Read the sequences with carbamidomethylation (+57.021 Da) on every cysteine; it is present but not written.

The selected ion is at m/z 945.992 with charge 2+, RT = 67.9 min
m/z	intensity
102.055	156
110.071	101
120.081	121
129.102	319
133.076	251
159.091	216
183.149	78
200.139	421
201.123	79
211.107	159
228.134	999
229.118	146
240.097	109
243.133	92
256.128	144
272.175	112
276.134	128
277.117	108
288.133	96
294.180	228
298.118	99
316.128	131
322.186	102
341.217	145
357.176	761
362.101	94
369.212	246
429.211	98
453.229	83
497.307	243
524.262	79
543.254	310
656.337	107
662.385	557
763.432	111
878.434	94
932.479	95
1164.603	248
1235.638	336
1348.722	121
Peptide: NLEWIAGGTWTPSALKF
Chance of being right: 0.99
Other possibilities: none in contention
Mods: none
Monoisotopic mass: 1889.9676 Da
Matched intensity: 75%
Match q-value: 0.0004
Source protein: Collagen alpha-2(VI) chain (Col6a2, Q02788)
Protein's organism: Mus musculus
Stretches of unproven order: N1-L2, G7-W10, P12-L15, K16-F17
Fragment ions: imm E = 102.06, imm F = 120.08, imm W = 159.09, a2 = 200.14, b2-NH3 = 211.11, b2 = 228.13, int. LE = 243.13, int. PSA = 256.13, int. TW = 288.13, y2 = 294.18, int. EW-H2O = 298.12, int. EW = 316.13, b3 = 357.18, int. PSAL = 369.21, int. LEW = 429.21, int. PSALK = 497.31, b4 = 543.25, b5 = 656.34, y6 = 662.39, y7 = 763.43, y8-NH3 = 932.48, y11 = 1164.60, y12 = 1235.64, y13 = 1348.72

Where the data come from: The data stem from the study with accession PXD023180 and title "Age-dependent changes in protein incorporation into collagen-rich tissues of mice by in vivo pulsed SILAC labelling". The sample comes from Mus musculus. Recorded for this sample: treatment: pulsed SILAC heavy lysine diet. The peptides come from proteins digested with trypsin. Fragmentation type: HCD.